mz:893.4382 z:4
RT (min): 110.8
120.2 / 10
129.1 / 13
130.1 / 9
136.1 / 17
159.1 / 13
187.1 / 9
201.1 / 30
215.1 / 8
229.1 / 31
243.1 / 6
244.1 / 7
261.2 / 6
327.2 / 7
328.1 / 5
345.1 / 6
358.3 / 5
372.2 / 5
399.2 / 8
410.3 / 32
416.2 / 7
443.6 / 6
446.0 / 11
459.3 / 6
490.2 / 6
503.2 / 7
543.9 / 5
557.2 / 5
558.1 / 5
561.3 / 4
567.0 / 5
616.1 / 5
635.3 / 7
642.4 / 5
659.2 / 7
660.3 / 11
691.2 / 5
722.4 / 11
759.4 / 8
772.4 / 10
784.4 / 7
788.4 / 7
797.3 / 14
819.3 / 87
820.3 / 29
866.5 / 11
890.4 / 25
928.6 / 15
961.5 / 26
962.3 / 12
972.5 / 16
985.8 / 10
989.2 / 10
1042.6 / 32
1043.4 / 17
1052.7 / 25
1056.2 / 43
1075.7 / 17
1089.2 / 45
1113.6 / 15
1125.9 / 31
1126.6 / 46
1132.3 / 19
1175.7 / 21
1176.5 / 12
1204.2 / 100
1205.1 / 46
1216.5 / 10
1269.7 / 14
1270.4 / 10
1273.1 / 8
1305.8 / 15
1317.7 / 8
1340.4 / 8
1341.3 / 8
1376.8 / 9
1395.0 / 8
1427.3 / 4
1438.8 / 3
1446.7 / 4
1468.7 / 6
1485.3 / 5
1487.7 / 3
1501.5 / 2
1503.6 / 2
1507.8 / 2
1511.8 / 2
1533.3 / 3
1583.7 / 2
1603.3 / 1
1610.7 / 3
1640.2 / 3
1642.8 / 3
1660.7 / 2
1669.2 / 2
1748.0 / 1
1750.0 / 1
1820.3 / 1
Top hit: EIIDSRGNPTVEAEVHLEGGFVGMAAAPSGASTGSR picked at isotope +1 40%; other 60%
Explained peaks: 635.3 -> y7; 722.4 -> y8; 819.3 -> y9; 410.3 -> y9++; 890.4 -> y10; 446.0 -> y10++; 961.5 -> y11; 660.3 -> y15++; 243.1 -> b2; 558.1 -> b5; 1511.8 -> b14; 1610.7 -> b15; 1748.0 -> b16; 1052.7 -> b20++; 1125.9 -> b21++; 1175.7 -> b22++; 1204.2 -> b23++; 1269.7 -> b24++; 244.1 -> y2-H2O; 490.2 -> y5-NH3; 561.3 -> y6-NH3; 1487.7 -> b30-H2O++; 215.1 -> a2; 120.2 -> imm. F; 820.3 -> y9 iso1; 962.3 -> y11 iso1

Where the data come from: The proteins underwent trypsin digestion. Spectra from Orbitrap Fusion, fragmentation method HCD. Low-resolution MS/MS; allow 0.5 m/z on fragment masses.